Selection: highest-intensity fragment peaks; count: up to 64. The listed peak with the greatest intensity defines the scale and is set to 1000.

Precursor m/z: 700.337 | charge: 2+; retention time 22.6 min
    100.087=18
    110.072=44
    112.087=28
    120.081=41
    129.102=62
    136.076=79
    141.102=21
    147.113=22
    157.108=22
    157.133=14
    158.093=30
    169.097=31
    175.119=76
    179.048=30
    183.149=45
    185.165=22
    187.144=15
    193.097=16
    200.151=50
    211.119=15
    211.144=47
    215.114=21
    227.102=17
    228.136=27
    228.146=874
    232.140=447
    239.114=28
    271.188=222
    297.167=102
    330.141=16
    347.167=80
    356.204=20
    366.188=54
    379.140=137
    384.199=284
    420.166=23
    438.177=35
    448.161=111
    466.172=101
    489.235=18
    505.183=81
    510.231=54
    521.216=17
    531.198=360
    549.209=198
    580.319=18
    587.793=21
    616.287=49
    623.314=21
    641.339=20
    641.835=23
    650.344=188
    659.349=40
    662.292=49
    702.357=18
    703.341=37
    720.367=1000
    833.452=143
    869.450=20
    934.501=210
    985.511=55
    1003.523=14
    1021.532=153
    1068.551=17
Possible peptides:
1) RAC(triox)STIPLYDGR (0.90)
Elemental formula: C57H94N18O21S; Calculated mass: 1398.6562 Da; Matched intensity: 67%; Cleavages seen: 10 of 11; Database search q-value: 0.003; Taxon: Methanothermobacter thermautotrophicus; Observed mass: 1398.659 Da; Residues whose order the peaks leave open: R1-A2
Ion assignments: Imm-R-NH3 = 112.087 | Imm-Y = 136.076 | y1-H2O = 157.108 | y1-NH3 = 158.093 | y1 = 175.119 | internal IP-CO = 183.149 | a2 = 200.151 | b2-NH3 = 211.119 | internal IP = 211.144 | y2-NH3 = 215.114 | b2 = 228.146 | y2 = 232.140 | y3-NH3 = 330.141 | y3 = 347.167 | b3 = 379.140 | a4 = 438.177 | b4-H2O = 448.161 | b4 = 466.172 | internal PLYD = 489.235 | y4 = 510.231 | b5-H2O = 549.209 | y5 = 623.314 | b6-H2O = 662.292 | y6-H2O = 702.357 | y6-NH3 = 703.341 | y6 = 720.367 | y7 = 833.452 | y8 = 934.501 | y9-H2O = 1003.523 | y9 = 1021.532

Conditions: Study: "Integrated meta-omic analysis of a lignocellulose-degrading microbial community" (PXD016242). Sample details: organism: SEM1b microbial consortium (Ruminiclostridium thermocellum, Coprothermobacter proteolyticus, Methanothermobacter thermautotrophicus and others); material: cells from culture; medium: spruce cellulose medium; time: 38 h. enzyme=trypsin. How were the spectra acquired? On Q Exactive, using HCD.